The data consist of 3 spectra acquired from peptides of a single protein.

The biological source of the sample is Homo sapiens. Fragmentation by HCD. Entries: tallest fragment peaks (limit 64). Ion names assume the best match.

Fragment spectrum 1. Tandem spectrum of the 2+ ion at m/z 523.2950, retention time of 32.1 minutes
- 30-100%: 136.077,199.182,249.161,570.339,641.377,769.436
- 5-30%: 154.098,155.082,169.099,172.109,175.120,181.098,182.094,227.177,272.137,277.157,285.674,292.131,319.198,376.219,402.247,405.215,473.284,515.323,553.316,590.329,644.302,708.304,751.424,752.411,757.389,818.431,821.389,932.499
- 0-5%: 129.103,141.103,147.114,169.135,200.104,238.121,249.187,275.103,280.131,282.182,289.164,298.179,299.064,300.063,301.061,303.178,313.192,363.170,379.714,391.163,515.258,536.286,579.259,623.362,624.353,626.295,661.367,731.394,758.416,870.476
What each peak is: 570.339 y5, 641.377 y6, 249.161 a2, 136.077 immonium Y, 769.436 y7, 752.411 y7-NH3, 277.157 b2, 175.120 y1, 285.674 y5^2+, 292.131 int. YQ, 405.215 b3, 553.316 y5-NH3, 473.284 y4, 932.499 y8, 169.099 int. AP, 272.137 y2-NH3, 402.247 y3, 172.109 int. QA-CO, 200.104 int. QA, 363.170 int. YQA, 289.164 y2, 624.353 y6-NH3, 141.103 int. AP-CO, 282.182 int. PAI
ID: LYQAPAINR
How sure: 99%

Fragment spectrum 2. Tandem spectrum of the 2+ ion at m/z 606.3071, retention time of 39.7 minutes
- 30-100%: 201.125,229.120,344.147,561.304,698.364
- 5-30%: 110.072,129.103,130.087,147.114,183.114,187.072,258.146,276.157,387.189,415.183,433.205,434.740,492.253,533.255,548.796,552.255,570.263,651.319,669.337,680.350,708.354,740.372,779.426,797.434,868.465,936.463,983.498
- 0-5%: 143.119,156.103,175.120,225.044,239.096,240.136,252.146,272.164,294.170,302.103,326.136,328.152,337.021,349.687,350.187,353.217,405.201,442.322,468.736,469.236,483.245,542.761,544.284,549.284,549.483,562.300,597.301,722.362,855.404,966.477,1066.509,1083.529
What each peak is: 201.125 a2, 698.364 y5, 344.147 b3, 229.120 b2, 561.304 y4, 797.434 y6, 868.465 y7, 415.183 b4, 434.740 y7^2+, 983.498 y8, 129.103 y1-H2O, 492.253 y8^2+, 258.146 y2-H2O, 651.319 b6, 680.350 y5-H2O, 130.087 y1-NH3, 147.114 y1, 110.072 immonium H, 387.189 y3-H2O, 936.463 b8, 548.796 y9^2+, 276.157 y2, 552.255 int. HREE, 533.255 b9^2+, 187.072 int. DA, 779.426 y6-H2O, 405.201 y3, 966.477 y8-NH3, 597.301 prec-H2O^2+, 469.236 b8^2+ isotope, 349.687 y5^2+, 483.245 y8-H2O^2+, 468.736 b8^2+, 326.136 b3-H2O, 294.170 int. HR
ID: DLDAVHREEK
How sure: 99%

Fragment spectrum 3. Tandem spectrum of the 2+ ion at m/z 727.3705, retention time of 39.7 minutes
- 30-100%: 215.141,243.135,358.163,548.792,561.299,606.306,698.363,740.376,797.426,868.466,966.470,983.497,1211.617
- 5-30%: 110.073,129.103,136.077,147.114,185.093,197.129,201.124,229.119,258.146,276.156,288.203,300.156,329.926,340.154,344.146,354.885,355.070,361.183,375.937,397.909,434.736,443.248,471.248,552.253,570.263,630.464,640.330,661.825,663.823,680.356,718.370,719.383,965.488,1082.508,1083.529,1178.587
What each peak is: 358.163 b3, 868.466 y7, 698.363 y5, 561.299 y4, 983.497 y8, 215.141 a2, 243.135 b2, 1211.617 y10, 606.306 y10^2+, 966.470 y8-NH3, 797.426 y6, 548.792 y9^2+, 718.370 prec-H2O^2+, 276.156 y2, 680.356 y5-H2O, 129.103 y1-H2O, 229.119 int. DL, 661.825 y11-H2O^2+, 965.488 y8-H2O, 1178.587 b10, 258.146 y2-H2O, 434.736 y7^2+, 552.253 int. HREE, 344.146 int. DLD, 201.124 int. DL-CO, 300.156 int. LDA, 471.248 b4, 340.154 b3-H2O, 147.114 y1, 110.073 immonium H
ID: LEDLDAVHREEK
How sure: 99%

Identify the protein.
Dynein regulatory complex protein 10 (IQCD, Q96DY2).

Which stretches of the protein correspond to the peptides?
LYQAPAINR (11-19), LEDLDAVHREEK (348-359), DLDAVHREEK (350-359).

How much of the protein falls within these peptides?
21 of 449 residues covered (5%).